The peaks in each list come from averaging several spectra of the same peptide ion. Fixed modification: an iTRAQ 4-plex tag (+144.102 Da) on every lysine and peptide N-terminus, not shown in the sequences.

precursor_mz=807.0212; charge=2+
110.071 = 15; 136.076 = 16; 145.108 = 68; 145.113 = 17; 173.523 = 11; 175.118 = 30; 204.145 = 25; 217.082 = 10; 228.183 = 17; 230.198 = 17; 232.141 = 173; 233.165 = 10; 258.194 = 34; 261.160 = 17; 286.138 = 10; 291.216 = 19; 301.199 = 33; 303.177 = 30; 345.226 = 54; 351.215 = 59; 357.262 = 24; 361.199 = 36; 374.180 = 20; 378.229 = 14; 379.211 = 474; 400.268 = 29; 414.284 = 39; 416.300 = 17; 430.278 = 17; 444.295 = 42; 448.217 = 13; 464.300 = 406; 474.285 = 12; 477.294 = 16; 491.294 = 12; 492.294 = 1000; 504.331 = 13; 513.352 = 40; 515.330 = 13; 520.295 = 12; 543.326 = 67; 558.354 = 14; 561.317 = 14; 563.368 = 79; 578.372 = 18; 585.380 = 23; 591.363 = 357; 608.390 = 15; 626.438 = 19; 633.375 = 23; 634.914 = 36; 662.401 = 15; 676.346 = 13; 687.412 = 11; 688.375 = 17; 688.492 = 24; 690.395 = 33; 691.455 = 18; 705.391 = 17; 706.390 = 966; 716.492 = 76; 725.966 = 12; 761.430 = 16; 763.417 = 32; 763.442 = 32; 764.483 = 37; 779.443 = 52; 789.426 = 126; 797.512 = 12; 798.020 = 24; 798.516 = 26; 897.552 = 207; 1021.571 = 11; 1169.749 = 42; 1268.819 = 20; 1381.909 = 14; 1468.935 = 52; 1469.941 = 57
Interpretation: SLVKPITQLLGR 0.99
Modified residues: only the fixed ones | Monoisotopic mass: 1612.0279 Da | Explained intensity: 17% | Bond coverage: 9 of 11
Explained peaks:
- intact tag, 145.108
- y1, 175.118
- a1, 204.145
- b1, 232.141
- b2, 345.226
- a3, 416.300
- b3, 444.295
- b8++, 578.372
- y9++, 585.380
- b9++, 634.914
- y6, 687.412
- a4, 688.492
- b10++, 691.455
- b4, 716.492
- p-H2O++, 798.020
- p-NH3++, 798.516
- y8, 897.552
- y9, 1169.749
- b9, 1268.819
- b10, 1381.909

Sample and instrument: The sample is from Plasmodium falciparum. Peptides were fragmented with HCD.